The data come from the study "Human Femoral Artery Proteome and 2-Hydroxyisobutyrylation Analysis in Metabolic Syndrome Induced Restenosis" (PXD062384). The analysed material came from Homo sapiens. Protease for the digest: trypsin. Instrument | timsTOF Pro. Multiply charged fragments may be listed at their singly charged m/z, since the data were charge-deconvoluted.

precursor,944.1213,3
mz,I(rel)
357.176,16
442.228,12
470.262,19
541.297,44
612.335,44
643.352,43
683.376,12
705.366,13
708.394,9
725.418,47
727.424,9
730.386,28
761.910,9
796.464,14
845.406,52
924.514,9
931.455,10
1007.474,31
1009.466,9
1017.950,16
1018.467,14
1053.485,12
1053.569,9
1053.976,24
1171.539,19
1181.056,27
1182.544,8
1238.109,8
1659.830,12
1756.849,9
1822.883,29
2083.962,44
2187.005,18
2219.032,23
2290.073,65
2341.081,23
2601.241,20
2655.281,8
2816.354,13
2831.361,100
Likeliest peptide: VEQIAAIAQELNELDYYDSPSVNAR, carrying a sodium ion in place of a proton (+21.982 Da) at an undetermined site (90%)
Species: Homo sapiens
Fragment annotation: {"357.18": "b3", "442.23": "int EQIA", "470.26": "b4", "541.30": "b5", "612.34": "b6", "643.35": "y6", "708.39": "b7-NH3", "725.42": "b7", "730.39": "y7", "796.46": "b8", "845.41": "y8", "924.51": "b9", "1017.95": "y17++", "1053.49": "y18++", "1053.57": "b10", "1171.54": "y10", "1181.06": "y21++", "1659.83": "b15", "1822.88": "b16", "2083.96": "b18-NH3", "2219.03": "y19", "2290.07": "y20"}